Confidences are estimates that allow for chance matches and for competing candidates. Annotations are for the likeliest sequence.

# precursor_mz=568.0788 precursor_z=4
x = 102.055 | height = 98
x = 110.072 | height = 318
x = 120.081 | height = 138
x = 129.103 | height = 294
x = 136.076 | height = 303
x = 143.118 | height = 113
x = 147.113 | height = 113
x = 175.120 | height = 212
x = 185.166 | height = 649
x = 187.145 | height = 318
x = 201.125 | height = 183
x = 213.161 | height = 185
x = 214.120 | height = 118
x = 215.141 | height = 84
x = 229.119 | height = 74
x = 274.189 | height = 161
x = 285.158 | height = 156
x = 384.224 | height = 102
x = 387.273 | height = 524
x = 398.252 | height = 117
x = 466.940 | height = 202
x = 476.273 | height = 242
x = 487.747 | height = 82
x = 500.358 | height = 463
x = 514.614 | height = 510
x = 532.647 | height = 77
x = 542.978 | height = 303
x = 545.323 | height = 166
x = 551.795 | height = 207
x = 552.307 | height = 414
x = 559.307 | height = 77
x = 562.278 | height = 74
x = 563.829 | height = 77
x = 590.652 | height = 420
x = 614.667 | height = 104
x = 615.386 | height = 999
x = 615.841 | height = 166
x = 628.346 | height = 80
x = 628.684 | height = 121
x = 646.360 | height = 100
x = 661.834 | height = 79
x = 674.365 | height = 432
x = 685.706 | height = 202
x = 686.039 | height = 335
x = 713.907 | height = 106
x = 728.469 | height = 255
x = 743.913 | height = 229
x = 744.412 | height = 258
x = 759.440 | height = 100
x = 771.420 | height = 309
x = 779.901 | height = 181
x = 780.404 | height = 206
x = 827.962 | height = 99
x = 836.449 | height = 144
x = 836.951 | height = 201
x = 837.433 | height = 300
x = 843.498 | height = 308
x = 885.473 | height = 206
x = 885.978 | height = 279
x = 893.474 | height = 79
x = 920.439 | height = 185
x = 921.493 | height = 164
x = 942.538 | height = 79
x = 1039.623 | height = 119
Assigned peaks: 175.120 y1, 274.189 y2, 387.273 y3, 500.358 y4, 615.386 y5, 728.469 y6, 843.498 y7, 1039.623 y9, 532.647 y13^3, 398.252 b4, 545.323 b5, 674.365 b6, 837.433 b7, 487.747 b8^2, 551.795 b9^2, 615.841 b10^2, 713.907 b12^2, 476.273 b12^3, 771.420 b13^2, 514.614 b13^3, 827.962 b14^2, 552.307 b14^3, 885.473 b15^2, 590.652 b15^3, 628.346 b16^3, 185.166 internal-LV-28, 201.125 internal-DI-28, 213.161 internal-LV, 229.119 internal-DI, 102.055 Imm-E, 110.072 Imm-H, 120.081 Imm-F, 136.076 Imm-Y, 628.684 b16^3 13C, 885.978 b15^2 13C
Top candidate: RLGAFEYHKKPVDIDILVR
Match confidence: very strong, 99%
Calculated monoisotopic mass: 2268.2743 Da; Precursor error: +5.2 ppm; Cleavages seen: 14 of 18; Source protein: Response regulator (DVU_2966, Q726Z0); Position in protein: 96-114; Taxon: Nitratidesulfovibrio vulgaris; Order taken from the database: R1-A4, P11-V12

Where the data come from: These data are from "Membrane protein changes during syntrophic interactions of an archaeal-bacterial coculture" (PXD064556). Species in the dataset: Nitratidesulfovibrio vulgaris str. Hildenborough and Methanococcus maripaludis S2. Experimental condition: material: whole cells; medium: CCMA medium, anaerobic, 37 °C; time: stationary phase. Peptides were generated by digestion with trypsin. Instrument: Orbitrap Exploris 480; fragmentation: HCD.